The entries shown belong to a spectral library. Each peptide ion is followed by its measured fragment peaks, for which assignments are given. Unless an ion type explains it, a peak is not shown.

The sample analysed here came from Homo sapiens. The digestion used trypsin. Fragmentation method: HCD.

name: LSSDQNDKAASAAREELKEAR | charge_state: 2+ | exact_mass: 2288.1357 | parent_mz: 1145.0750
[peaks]
[175.12] 218 [y1];
[246.16] 496 [y2];
[375.20] 37 [y3];
[503.29] 26 [y4];
[616.38] 111 [y5];
[701.38] 30 [y13²⁺];
[745.42] 78 [y6];
[756.42] 37 [y14-H2O²⁺];
[756.91] 66 [y14-NH3²⁺];
[760.31] 53 [b7];
[765.42] 999 [y14²⁺];
[814.43] 25 [y15-NH3²⁺];
[822.94] 41 [y15²⁺];
[874.47] 57 [y7];
[879.96] 35 [y16²⁺];
[888.41] 38 [b8];
[934.98] 70 [y17-H2O²⁺];
[935.48] 212 [y17-NH3²⁺];
[941.43] 25 [b9-H2O];
[943.99] 635 [y17²⁺];
[959.44] 49 [b9];
[992.50] 28 [y18-H2O²⁺];
[992.99] 55 [y18-NH3²⁺];
[1022.50] 26 [b19²⁺];
[1030.47] 36 [b10];
[1058.02] 26 [b20²⁺];
[1080.03] 29 [y20-NH3²⁺];
[1088.53] 26 [y20²⁺];
[1089.04] 45 [y20²⁺ M+1];
[1136.07] 349 [precursor-H2O²⁺];
[1136.57] 910 [precursor-NH3²⁺];
[1188.55] 29 [b12];
[1242.64] 47 [y11-NH3];
[1259.66] 25 [y11];
[1313.68] 38 [y12-NH3];
[1384.72] 65 [y13-NH3];
[1401.74] 35 [y13];
[1415.69] 44 [b14];
[1516.74] 26 [a15];
[1529.85] 36 [y14];
[1544.73] 36 [b15];
[1673.77] 69 [b16]
Estimated confidence: confident, 99%